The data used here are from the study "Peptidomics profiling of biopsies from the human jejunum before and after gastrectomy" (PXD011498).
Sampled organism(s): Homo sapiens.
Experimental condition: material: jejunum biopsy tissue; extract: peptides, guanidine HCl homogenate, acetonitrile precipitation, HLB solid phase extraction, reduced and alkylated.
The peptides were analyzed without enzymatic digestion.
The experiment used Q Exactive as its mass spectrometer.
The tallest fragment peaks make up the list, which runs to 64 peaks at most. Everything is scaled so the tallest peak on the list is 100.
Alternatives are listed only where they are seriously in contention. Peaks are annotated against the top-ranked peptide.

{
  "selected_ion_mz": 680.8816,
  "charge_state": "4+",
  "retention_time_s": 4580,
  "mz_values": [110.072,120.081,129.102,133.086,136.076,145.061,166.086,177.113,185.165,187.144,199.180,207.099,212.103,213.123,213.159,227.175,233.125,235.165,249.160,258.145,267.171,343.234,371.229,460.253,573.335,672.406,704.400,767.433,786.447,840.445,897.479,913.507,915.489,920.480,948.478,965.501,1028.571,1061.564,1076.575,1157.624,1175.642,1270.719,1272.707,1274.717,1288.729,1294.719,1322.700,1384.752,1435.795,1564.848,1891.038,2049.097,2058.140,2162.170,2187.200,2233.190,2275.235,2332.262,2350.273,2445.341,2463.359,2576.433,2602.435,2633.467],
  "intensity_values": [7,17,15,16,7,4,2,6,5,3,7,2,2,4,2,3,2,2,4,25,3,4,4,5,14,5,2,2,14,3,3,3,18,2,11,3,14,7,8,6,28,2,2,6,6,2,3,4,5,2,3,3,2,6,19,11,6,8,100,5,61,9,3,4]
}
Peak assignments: 460.253 y4 | 573.335 y5 +I | 672.406 y6 +V | 786.447 y7 +N | 915.489 y8 +E | 1028.571 y9 +L | 1175.642 y10 +F | 1274.717 y11 +V | 2187.200 y19 | 2350.273 y20 +Y | 2463.359 y21 +I | 2576.433 y22 +L | 1288.729 y22++ | 2633.467 y23 +G | 145.061 b2 +SG | 258.145 b3 +L | 371.229 b4 +I | 2049.097 b18 | 897.479 y8-H2O | 1157.624 y10-H2O | 2332.262 y20-H2O | 2445.341 y21-H2O | 343.234 a4 | 185.165 int(VL-CO) | 199.180 int(LI-CO) | 213.159 int(VL) | 227.175 int(LI) | 120.081 imm. F | 136.076 imm. Y
Rank 1: SGLIYEETRGVLKVFLENVIRDAV [0.99]
Modifications: none | Mass error: +2.4 ppm | Share of listed intensity explained: 71% | Backbone bonds with an ion: 13 of 23 | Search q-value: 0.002 | Source protein: Histone H4 (H4C1, P62805) | Protein positions: 48-71